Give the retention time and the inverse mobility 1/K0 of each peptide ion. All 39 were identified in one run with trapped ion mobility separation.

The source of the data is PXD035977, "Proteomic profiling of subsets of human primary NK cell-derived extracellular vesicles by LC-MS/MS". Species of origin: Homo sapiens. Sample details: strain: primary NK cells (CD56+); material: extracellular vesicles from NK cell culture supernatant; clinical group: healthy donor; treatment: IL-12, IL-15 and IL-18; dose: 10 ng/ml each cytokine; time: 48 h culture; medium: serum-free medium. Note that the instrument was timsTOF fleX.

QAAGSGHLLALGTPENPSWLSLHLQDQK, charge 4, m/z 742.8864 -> 1/K0 1.019, RT 37.8 min
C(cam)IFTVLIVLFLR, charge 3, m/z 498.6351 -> 1/K0 0.864, RT 64.7 min
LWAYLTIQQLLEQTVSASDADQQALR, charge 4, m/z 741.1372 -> 1/K0 0.971, RT 62.8 min
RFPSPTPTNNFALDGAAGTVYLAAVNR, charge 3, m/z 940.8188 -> 1/K0 1.139, RT 40.9 min
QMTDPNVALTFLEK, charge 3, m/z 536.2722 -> 1/K0 0.866, RT 40.6 min
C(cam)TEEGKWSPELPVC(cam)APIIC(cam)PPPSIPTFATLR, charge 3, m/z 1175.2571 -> 1/K0 1.127, RT 54.1 min
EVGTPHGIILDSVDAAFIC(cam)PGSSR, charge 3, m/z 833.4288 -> 1/K0 1.057, RT 44.7 min
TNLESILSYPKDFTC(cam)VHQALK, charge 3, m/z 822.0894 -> 1/K0 1.067, RT 37.7 min
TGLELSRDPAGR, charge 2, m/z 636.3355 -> 1/K0 0.972, RT 12.7 min
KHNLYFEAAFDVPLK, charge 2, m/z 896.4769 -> 1/K0 1.145, RT 32.1 min
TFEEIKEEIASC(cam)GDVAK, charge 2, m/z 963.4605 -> 1/K0 1.225, RT 27.9 min
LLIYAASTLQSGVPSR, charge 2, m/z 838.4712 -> 1/K0 1.151, RT 33.3 min
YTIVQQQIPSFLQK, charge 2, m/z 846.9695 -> 1/K0 1.092, RT 36.3 min
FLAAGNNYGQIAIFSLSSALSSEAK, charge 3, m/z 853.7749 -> 1/K0 1.122, RT 56.0 min
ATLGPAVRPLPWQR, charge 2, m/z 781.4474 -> 1/K0 1.117, RT 26.8 min
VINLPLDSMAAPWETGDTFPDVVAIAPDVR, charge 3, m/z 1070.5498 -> 1/K0 1.226, RT 60.7 min
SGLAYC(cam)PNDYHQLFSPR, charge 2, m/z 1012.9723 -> 1/K0 1.177, RT 29.5 min
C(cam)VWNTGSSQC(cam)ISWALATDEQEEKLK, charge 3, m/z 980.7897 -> 1/K0 1.175, RT 35.8 min
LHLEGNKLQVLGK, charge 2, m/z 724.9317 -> 1/K0 1.073, RT 17.8 min
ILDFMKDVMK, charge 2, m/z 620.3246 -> 1/K0 0.980, RT 35.8 min
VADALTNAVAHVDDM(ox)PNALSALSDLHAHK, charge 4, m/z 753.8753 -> 1/K0 1.018, RT 34.8 min
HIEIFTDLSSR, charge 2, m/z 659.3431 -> 1/K0 0.974, RT 25.8 min
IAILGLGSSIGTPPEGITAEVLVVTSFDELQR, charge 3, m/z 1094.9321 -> 1/K0 1.275, RT 65.2 min
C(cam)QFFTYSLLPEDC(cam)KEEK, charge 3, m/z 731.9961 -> 1/K0 0.986, RT 34.3 min
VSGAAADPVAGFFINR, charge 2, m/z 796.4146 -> 1/K0 1.124, RT 35.2 min
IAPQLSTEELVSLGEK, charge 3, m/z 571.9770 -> 1/K0 0.856, RT 36.0 min
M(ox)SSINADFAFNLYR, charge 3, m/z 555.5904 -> 1/K0 0.860, RT 39.0 min
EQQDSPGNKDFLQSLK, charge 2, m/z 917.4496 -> 1/K0 1.146, RT 21.1 min
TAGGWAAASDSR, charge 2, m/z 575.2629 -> 1/K0 0.889, RT 10.5 min
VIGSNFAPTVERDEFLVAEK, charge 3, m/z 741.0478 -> 1/K0 0.956, RT 34.1 min
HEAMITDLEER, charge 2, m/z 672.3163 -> 1/K0 1.002, RT 17.1 min
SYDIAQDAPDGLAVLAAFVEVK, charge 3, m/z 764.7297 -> 1/K0 1.062, RT 61.4 min
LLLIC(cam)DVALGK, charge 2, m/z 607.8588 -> 1/K0 0.932, RT 40.1 min
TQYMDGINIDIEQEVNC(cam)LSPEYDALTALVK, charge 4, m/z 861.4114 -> 1/K0 1.061, RT 61.3 min
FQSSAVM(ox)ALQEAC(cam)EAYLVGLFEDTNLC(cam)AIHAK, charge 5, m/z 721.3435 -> 1/K0 0.950, RT 59.7 min
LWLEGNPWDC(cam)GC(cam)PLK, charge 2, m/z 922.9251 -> 1/K0 1.127, RT 41.6 min
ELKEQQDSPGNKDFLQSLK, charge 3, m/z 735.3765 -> 1/K0 0.939, RT 19.8 min
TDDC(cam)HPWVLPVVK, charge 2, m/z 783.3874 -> 1/K0 1.047, RT 29.7 min
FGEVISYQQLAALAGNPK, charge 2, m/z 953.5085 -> 1/K0 1.172, RT 44.8 min